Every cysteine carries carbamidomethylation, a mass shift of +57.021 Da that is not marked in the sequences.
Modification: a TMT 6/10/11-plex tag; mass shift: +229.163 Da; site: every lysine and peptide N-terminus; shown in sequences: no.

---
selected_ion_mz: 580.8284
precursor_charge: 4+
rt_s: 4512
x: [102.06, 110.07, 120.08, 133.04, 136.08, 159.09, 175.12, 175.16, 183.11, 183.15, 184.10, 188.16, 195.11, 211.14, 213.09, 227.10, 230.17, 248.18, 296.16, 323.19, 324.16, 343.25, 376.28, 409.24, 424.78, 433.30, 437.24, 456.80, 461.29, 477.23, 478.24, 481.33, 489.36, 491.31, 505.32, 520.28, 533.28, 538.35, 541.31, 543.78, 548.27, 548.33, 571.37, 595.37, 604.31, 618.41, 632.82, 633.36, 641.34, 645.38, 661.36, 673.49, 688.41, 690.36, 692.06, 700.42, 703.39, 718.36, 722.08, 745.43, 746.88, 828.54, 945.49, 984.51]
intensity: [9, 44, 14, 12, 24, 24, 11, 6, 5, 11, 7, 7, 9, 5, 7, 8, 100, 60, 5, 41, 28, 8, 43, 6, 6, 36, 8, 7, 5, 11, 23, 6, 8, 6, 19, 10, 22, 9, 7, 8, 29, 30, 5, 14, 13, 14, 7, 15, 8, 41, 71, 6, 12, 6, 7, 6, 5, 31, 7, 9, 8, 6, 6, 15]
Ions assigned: y1 +K = 376.28 | y2 +D = 491.31 | y3++ +K = 424.78 | y4++ +L = 481.33 | y5++ +N = 538.35 | y6++ +N = 595.37 | y7++ +W = 688.41 | y8++ +N = 745.43 | b3 +TSD = 533.28 | b4 +A = 604.31 | b5 +N = 718.36 | b7 +IN = 945.49 | a5 = 690.36 | imm. W = 159.09 | cleaved tag = 230.17
Call: TSDANINWNNLKDK (confidence 0.99)
Modified residues: only the fixed ones
Elemental formula: C93[13C]12H169N24[15N]3O31
Calculated mass: 2319.2791 Da
Share of listed intensity explained: 29%
Protein's organism: Bos taurus
Precursor neutral mass: 2319.284 Da
Residues whose order the peaks leave open: T1-D3

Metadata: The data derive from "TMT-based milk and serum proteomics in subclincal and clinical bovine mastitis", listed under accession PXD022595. The material is from Bos taurus. Recorded for this sample: material: serum. The proteins underwent trypsin digestion. MS instrument: Q Exactive.